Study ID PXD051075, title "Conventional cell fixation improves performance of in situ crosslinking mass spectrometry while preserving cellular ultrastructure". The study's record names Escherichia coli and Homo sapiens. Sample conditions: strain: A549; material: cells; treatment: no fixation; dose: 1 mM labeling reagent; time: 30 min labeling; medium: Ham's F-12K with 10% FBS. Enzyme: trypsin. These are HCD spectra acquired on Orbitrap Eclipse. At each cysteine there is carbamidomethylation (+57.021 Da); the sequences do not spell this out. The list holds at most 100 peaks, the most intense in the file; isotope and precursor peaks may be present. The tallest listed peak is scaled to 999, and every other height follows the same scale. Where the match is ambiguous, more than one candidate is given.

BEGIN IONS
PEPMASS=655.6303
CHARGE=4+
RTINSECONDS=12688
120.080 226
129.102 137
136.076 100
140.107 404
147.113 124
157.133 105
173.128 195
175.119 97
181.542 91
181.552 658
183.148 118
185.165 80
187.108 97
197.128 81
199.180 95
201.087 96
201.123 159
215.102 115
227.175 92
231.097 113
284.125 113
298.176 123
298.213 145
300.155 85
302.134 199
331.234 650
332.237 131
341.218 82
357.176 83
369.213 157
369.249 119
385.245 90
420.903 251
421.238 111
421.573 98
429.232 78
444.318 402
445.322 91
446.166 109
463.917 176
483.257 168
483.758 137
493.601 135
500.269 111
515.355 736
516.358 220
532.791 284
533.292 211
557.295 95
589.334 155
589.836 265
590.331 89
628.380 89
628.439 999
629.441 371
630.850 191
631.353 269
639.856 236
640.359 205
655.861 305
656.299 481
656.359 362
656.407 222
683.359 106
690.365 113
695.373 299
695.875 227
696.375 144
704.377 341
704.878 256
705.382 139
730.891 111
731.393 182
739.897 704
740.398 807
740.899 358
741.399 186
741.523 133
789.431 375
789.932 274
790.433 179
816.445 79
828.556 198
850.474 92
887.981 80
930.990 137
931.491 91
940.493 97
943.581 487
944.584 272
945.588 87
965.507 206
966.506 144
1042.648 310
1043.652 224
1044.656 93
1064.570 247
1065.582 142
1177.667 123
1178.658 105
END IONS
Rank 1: TKVHAELADVLTEAVVDSILAIK(prop)K (prob. 0.90)
Mods: propionylation on K23
Backbone bonds with an ion: 16 of 23
Protein match: T-complex protein 1 subunit zeta (CCT6A, P40227)
Protein's organism: Homo sapiens
Stretches of unproven order: T1-A8
Peak identities: 147.113 (y1), 331.234 (y2), 444.318 (y3), 515.355 (y4), 628.439 (y5), 741.523 (y6), 828.556 (y7), 943.581 (y8), 1042.648 (y9), 850.474 (b8), 965.507 (b9), 483.257 (b9^2), 1064.570 (b10), 532.791 (b10^2), 1177.667 (b11), 589.334 (b11^2), 639.856 (b12^2), 704.377 (b13^2), 739.897 (b14^2), 493.601 (b14^3), 789.431 (b15^2), 129.102 (y1-18), 630.850 (b12-18^2), 695.373 (b13-18^2), 730.891 (b14-18^2), 930.990 (b18-18^2), 173.128 (int(SI-28)), 187.108 (int(DV-28)), 199.180 (int(IL-28)), 201.087 (int(AE)), 201.123 (int(SI)), 215.102 (int(DV)), 227.175 (int(IL)), 231.097 (int(TE)), 284.125 (int(TEA-18)), 298.213 (int(IK(prop))), 300.155 (int(LAD)), 302.134 (int(TEA)), 369.249 (int(AIK(prop))), 385.245 (int(SILA)), 429.232 (int(DVLT)), 332.237 (y2 M+1), 445.322 (y3 M+1), 483.758 (b9^2 M+1), 516.358 (y4 M+1), 533.292 (b10^2 M+1), 629.441 (y5 M+1), 631.353 (b12-18^2 M+1), 640.359 (b12^2 M+1), 695.875 (b13-18^2 M+1), 696.375 (b13-18^2 M+2), 704.878 (b13^2 M+1), 705.382 (b13^2 M+2), 731.393 (b14-18^2 M+1), 740.398 (b14^2 M+1), 740.899 (b14^2 M+2), 741.399 (b14^2 M+3), 789.932 (b15^2 M+1), 790.433 (b15^2 M+2), 931.491 (b18-18^2 M+1), 944.584 (y8 M+1), 945.588 (y8 M+2), 966.506 (b9 M+1), 1043.652 (y9 M+1), 1044.656 (y9 M+2), 1065.582 (b10 M+1)